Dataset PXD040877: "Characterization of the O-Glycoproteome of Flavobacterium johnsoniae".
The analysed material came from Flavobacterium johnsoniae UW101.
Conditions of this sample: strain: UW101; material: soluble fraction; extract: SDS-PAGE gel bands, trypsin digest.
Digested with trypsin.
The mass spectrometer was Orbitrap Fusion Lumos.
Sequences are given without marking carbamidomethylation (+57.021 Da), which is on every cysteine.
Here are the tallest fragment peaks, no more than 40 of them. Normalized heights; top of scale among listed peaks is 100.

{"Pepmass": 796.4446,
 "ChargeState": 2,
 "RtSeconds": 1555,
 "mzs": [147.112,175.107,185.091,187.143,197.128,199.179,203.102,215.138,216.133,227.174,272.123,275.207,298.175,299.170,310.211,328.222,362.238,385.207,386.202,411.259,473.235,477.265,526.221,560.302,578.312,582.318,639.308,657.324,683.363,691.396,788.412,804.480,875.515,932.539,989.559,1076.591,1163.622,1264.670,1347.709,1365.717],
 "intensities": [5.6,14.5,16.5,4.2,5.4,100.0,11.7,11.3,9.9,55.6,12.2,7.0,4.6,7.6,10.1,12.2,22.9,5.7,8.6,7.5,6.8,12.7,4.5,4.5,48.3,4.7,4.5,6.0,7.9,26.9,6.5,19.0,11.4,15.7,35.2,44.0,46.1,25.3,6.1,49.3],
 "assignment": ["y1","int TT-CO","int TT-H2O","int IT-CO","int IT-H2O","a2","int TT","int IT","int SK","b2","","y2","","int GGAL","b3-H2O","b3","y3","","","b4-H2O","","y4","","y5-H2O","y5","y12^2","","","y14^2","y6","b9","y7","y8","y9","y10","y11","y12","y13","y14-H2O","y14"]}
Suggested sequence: IITTSSGGALITDSKK (confident, 99%)
Mass error: -5.2 ppm
Explained intensity: 93%
Bond coverage: 14 of 15
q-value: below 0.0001
Precursor neutral mass: 1590.875 Da